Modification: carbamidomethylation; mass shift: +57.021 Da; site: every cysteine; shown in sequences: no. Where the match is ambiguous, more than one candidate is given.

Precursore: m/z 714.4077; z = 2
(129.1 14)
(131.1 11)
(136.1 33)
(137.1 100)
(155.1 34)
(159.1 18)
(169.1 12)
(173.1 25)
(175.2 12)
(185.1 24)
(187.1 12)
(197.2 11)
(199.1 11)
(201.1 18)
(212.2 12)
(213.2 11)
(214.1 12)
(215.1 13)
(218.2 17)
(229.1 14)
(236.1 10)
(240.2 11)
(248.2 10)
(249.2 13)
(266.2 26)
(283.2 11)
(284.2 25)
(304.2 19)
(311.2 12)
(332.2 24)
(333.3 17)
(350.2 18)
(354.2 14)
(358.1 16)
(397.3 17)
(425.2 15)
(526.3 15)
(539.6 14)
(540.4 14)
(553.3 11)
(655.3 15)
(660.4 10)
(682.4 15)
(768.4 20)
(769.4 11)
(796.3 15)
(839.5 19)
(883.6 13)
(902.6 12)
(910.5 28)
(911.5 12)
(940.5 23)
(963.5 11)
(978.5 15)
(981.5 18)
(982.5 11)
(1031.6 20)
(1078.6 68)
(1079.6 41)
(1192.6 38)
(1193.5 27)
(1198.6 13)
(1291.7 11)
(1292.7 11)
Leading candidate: K(+8.01)VNPAAALEELEK(+8.01)
Chance of being right: 99%
Modified residues: a heavy SILAC label on K1 and a heavy SILAC label on K13
Mass error: +0.4 ppm
Organism: Homo sapiens
Stretches of unproven order: none
Labelled peaks: [(137.1, "y1-18"), (1078.6, "y10"), (1079.6, "y10+i"), (1192.6, "y11"), (155.1, "y1"), (910.5, "y8"), (1193.5, "y11+i"), (266.2, "y2-18"), (284.2, "y2"), (332.2, "b3-18"), (768.4, "y6"), (1031.6, "b10"), (839.5, "y7"), (350.2, "b3"), (981.5, "y9"), (218.2, "b2-18"), (397.3, "y3"), (526.3, "y4"), (655.3, "y5"), (902.6, "b9"), (911.5, "y8+i"), (769.4, "y6+i"), (1292.7, "y12+i"), (1291.7, "y12"), (982.5, "y9+i"), (963.5, "y9-18"), (660.4, "b7"), (236.1, "b2")]

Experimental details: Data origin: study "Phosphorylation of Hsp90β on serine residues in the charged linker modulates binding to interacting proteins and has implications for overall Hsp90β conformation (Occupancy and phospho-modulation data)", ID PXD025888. The sample is from Homo sapiens. Instrument for these spectra: Orbitrap Fusion. MS2 resolution: low (0.5 m/z tolerance).